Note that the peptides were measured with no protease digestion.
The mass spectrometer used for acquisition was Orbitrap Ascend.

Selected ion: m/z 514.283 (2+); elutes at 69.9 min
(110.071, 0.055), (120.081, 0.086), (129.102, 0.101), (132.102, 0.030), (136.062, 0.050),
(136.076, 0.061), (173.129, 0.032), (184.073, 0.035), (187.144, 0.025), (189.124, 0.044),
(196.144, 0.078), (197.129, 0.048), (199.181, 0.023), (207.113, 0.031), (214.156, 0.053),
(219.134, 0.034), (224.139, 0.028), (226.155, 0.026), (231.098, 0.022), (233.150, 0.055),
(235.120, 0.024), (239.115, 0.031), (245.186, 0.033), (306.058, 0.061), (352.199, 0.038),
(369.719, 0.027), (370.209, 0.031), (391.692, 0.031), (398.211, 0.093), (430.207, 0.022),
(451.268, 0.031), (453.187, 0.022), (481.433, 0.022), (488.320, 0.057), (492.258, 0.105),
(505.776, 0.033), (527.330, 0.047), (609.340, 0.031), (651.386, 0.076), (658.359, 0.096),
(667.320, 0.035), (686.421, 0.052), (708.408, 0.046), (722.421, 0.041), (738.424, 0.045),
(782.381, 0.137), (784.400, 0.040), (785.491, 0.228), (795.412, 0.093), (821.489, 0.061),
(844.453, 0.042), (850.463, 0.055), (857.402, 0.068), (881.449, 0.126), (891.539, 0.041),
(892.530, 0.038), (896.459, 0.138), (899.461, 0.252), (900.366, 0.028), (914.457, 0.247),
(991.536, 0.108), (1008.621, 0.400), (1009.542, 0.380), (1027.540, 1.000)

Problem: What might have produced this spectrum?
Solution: KPGDFIHTL (confident)

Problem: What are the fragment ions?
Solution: y8+ at 899.461 | b8+ at 896.459 | y8-H2O+ at 881.449 | b6+ at 658.359 | b4+ at 398.211 | b7+ at 795.412 | imm. F at 120.081 | y2+ at 233.150 | imm. H at 110.071 | y7-H2O+ at 784.400 | y3-H2O+ at 352.199 | int. PGDFIH at 667.320 | parent-NH3++ at 505.776 | y3+ at 370.209 | y1+ at 132.102 | b2+ at 226.155

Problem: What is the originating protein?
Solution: Thymidylate synthase (TYMS, P04818), residues 244 to 252.